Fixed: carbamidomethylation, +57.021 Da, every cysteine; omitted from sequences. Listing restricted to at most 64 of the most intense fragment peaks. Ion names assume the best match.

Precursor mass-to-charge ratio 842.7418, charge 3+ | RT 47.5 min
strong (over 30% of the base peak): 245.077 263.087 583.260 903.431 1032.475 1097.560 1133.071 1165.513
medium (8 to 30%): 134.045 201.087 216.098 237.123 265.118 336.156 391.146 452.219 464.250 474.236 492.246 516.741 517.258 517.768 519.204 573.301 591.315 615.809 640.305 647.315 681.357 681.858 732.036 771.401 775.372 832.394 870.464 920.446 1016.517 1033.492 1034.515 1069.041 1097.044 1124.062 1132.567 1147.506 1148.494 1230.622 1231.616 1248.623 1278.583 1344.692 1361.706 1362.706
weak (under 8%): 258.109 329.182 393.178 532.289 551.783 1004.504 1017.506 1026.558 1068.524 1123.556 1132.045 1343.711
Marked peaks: 134.045 [y1]; 263.087 [y2]; 391.146 [y4]; 519.204 [y5]; 1165.513 [y11]; 583.260 [y11^2]; 265.118 [b2]; 336.156 [b3]; 393.178 [b4]; 492.246 [b5]; 591.315 [b6]; 920.446 [b9]; 1248.623 [b12]; 1361.706 [b13]; 1004.504 [b19^2]; 1097.044 [b21^2]; 1132.567 [b22^2]; 245.077 [y2-H2O]; 1147.506 [y11-H2O]; 1148.494 [y11-NH3]; 474.236 [b5-H2O]; 573.301 [b6-H2O]; 1230.622 [b12-H2O]; 1123.556 [b22-H2O^2]; 1124.062 [b22-NH3^2]; 237.123 [a2]; 464.250 [a5]; 201.087 [int. AE]; 216.098 [int. SQ]; 258.109 [int. GAE]; 329.182 [int. SQL]; 532.289 [int. PPHSI]; 647.315 [int. PPHSID]; 1133.071 [b22^2 M+1]; 1231.616 [b12-H2O M+1]; 1362.706 [b13 M+1]
Best candidate: TYAGVVNSQLSQLPPHSIDQGAED, probability 0.99
Modified residues: none
Elemental formula: C108H168N30O40
Intensity explained: 63%
Species: Homo sapiens
Precursor neutral mass: 2525.204 Da
Order taken from the database: T1-Y2, N7-Q9, L10-Q12, P14-D19

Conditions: Organism of origin: Homo sapiens. Precursors were fragmented using HCD.